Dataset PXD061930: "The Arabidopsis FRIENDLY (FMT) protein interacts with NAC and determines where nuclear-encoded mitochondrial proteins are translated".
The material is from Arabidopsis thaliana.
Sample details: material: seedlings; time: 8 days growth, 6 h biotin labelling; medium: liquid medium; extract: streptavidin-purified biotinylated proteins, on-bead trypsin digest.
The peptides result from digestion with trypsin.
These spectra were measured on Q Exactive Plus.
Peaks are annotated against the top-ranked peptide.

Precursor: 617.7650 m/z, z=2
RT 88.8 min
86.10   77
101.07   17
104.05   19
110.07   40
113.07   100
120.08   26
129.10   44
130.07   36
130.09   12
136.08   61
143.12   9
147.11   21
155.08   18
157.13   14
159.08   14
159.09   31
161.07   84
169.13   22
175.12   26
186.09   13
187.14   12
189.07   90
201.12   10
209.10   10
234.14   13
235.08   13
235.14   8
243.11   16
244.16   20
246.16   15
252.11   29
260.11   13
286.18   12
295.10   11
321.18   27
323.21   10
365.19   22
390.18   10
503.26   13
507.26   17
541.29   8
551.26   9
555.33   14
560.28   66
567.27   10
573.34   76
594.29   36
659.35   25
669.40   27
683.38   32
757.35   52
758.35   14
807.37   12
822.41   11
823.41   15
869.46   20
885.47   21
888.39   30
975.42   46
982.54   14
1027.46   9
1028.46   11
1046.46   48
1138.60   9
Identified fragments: 147.11 -> y1 +K, 234.14 -> y2 +S, 321.18 -> y3 +S, 507.26 -> y4 +W, 594.29 -> y5 +S, 757.35 -> y6 +Y, 888.39 -> y7 +M, 975.42 -> y8 +S, 1046.46 -> y9 +A, 189.07 -> b2 +GM, 260.11 -> b3 +A, 129.10 -> y1-H2O, 130.09 -> y1-NH3, 1028.46 -> y9-H2O, 161.07 -> a2, 104.05 -> immonium M, 136.08 -> immonium Y, 159.09 -> immonium W
Potential peptides:
1) GMASMYSWSSK, 0.99
PTMs: none
Chemical formula: C53H79N13O17S2
Error: -0.3 ppm
Matched intensity: 39%
Bonds covered: 9 of 10
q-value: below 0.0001
Order taken from the database: G1-M2